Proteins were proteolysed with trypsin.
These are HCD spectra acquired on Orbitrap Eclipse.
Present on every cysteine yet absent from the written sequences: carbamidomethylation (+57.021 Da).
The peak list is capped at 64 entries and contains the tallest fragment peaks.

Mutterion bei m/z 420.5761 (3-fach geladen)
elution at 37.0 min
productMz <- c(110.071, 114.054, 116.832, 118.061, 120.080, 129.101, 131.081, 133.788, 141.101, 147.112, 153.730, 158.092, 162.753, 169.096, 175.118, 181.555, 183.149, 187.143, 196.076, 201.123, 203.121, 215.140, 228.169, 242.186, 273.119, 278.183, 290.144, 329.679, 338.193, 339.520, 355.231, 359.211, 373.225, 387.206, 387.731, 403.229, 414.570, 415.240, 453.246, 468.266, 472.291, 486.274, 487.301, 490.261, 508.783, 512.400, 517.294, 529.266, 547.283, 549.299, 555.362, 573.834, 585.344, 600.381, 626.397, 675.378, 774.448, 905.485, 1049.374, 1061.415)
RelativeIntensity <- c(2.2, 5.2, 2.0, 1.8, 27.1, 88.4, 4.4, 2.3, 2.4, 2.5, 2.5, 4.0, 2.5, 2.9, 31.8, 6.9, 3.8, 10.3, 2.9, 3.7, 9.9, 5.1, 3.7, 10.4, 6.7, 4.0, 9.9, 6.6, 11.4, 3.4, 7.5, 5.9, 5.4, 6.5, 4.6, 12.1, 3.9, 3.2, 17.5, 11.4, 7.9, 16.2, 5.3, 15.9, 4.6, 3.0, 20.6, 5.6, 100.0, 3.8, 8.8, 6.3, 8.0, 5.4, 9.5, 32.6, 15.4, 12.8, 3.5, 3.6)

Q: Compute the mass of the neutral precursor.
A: The calculation (m/z − 1.00728) × 3 returns 1258.706 Da.

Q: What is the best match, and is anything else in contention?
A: (ac)-ALKMVKGSIDR
ID confidence: 99%
Other contenders: nothing close

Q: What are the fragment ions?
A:
b1 114.054
y1-NH3 158.092
y1 175.118
internal SI 201.123
internal VK 228.169
internal LK 242.186
y2-NH3 273.119
y2 290.144
y6-NH3^2 329.679
y6^2 338.193
b3 355.231
internal KMV 359.211
internal LKM 373.225
y7^2 387.731
y3 403.229
precursor-H2O^3 414.570
y8^2 453.246
b4-H2O 468.266
internal LKMV 472.291
b4 486.274
y4 490.261
y9-NH3^2 508.783
y9^2 517.294
y5-H2O 529.266
y5 547.283
y10^2 573.834
b5 585.344
y6 675.378
y7 774.448
y8 905.485

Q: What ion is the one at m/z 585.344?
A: m/z 585.344 corresponds to b5, i.e. the first 5 residues (ALKMV), charge 1+.

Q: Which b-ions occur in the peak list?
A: b1, b3, b4 and b5.

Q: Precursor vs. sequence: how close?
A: The theoretical m/z is 420.5762, which gives an error of -0.2 ppm.

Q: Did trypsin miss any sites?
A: 2, namely after K3 and K6.